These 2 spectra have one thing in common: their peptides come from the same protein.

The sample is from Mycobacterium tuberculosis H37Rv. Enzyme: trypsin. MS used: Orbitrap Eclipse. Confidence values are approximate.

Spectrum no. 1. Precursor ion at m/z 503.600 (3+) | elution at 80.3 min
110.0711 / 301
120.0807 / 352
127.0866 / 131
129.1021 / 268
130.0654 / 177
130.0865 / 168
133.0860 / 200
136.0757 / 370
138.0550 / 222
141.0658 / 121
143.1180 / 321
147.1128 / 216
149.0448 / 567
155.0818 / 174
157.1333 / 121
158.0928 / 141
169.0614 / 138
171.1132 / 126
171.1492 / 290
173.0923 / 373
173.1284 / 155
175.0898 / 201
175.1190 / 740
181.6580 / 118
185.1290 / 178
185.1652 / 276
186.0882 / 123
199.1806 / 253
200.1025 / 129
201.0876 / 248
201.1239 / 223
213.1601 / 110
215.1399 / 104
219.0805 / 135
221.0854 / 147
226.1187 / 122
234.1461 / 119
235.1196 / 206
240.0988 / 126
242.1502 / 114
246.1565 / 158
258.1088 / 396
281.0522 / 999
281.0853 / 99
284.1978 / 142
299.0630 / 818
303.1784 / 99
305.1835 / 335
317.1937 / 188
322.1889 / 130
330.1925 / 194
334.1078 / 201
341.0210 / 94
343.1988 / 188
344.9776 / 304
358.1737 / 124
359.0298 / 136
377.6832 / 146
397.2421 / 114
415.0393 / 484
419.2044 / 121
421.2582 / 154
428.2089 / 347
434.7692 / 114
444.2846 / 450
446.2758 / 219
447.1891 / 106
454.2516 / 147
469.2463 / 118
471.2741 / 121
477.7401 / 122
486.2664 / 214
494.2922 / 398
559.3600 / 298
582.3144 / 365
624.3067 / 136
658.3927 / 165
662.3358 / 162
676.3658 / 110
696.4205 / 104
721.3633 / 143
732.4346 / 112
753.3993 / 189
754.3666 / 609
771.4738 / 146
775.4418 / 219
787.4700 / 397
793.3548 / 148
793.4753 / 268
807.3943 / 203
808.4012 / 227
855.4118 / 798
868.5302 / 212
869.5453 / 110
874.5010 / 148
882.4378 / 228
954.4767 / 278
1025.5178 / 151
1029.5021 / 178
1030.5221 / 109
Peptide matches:
#1 AEGLLAVTGDGAHAAR 99%
Annotated peaks:
m/z 175.1190: y1+ +R
m/z 246.1565: y2+ +A
m/z 317.1937: y3+ +A
m/z 454.2516: y4+ +H
m/z 582.3144: y6+ +GA
m/z 754.3666: y8+ +GD
m/z 377.6832: y8++
m/z 855.4118: y9+ +T
m/z 428.2089: y9++
m/z 954.4767: y10+ +V
m/z 477.7401: y10++
m/z 1025.5178: y11+ +A
m/z 201.0876: b2+ +AE
m/z 258.1088: b3+ +G
m/z 158.0928: y1-NH3+
m/z 419.2044: y9-H2O++
m/z 240.0988: b3-H2O+
m/z 173.0923: a2+
m/z 284.1978: int. GLL
m/z 110.0711: imm(H)

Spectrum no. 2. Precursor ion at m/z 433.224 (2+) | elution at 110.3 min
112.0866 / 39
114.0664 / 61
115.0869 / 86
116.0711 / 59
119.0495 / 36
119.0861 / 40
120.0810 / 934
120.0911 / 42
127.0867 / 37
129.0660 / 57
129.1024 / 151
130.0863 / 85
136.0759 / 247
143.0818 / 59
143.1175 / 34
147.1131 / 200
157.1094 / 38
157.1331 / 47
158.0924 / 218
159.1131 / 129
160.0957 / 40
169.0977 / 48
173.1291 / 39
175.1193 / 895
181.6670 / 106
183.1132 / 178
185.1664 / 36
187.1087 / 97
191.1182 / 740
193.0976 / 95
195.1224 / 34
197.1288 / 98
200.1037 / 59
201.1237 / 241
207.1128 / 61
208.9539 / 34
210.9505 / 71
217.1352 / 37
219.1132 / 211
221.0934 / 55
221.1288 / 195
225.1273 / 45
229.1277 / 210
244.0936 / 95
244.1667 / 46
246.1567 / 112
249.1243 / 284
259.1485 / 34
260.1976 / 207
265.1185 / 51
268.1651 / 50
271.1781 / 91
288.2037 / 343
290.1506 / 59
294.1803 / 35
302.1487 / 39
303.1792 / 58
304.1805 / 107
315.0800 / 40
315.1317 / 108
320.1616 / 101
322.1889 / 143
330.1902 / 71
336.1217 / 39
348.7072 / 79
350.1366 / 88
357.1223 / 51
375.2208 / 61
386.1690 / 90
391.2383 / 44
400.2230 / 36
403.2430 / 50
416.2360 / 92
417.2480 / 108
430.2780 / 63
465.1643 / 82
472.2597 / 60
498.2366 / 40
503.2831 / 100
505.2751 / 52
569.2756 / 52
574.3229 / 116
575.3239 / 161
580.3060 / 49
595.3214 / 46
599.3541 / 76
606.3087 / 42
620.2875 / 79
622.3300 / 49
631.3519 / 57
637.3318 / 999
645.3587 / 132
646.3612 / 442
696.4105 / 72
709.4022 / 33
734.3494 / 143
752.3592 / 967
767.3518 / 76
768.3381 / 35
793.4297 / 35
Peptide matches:
#1 IDGYEIR 99%
Annotated peaks:
m/z 175.1193: y1+ +R
m/z 288.2037: y2+ +I
m/z 417.2480: y3+ +E
m/z 580.3060: y4+ +Y
m/z 637.3318: y5+ +G
m/z 752.3592: y6+ +D
m/z 157.1094: y1-H2O+
m/z 158.0924: y1-NH3+
m/z 271.1781: y2-NH3+
m/z 400.2230: y3-NH3+
m/z 734.3494: y6-H2O+
m/z 201.1237: a2+
m/z 336.1217: int. DGY
m/z 350.1366: int. GYE
m/z 465.1643: int. DGYE
m/z 112.0866: imm(R-NH3)
m/z 136.0759: imm(Y)
Likely interfering peptide: AFAAGADIK (2+), giving y1+ 147.1131, b2+ 219.1132, y2+ 260.1976, b3+ 290.1506, y5+ 503.2831, y6+ 574.3229, y7+ 645.3587

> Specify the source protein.
Carbamoyl phosphate synthase large chain (carB, P9WPK3).

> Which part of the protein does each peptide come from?
AEGLLAVTGDGAHAAR (893-908), IDGYEIR (1060-1066).

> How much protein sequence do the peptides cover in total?
A total of 23 of 1115 residues (2%).